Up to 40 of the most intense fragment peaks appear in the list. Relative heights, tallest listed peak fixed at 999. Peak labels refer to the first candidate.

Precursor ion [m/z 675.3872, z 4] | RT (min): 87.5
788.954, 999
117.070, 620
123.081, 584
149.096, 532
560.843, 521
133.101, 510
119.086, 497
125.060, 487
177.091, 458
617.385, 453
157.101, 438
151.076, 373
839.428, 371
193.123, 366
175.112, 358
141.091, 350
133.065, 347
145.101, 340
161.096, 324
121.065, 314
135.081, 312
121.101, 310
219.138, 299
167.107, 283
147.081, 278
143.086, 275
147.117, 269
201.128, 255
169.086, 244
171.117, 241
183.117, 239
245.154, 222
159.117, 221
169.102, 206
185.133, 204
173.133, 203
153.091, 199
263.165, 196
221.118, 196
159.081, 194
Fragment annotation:
560.84 → b6²⁺
617.39 → b7²⁺
788.95 → b10²⁺
839.43 → y7
Top hit: [+229.1629]-AK[+229.1629]DFSLILDDVAITELSFSR - 0.60
Measured neutral mass: 2697.520 Da

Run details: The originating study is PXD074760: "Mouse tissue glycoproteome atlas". The sample was taken from Mus musculus. This study builds a tissue-resolved N-glycoproteome and proteome atlas of adult male and female C57BL/6N mice across 19 tissues to find sex-linked glycosylation differences. For each tissue, digests from five male and five female mice plus a pooled reference were TMT11plex-labelled, then analysed as HILIC-enriched glycopeptide and unenriched peptide fractions. Experimental condition: strain: C57BL/6N; material: small intestine; extract: glycopeptide enriched (ZIC-HILIC); sex: 5 male and 5 female mice plus pooled reference in one TMT set. Cleavage enzyme: trypsin. Note that the data were acquired on Orbitrap Exploris 240 with HCD fragmentation.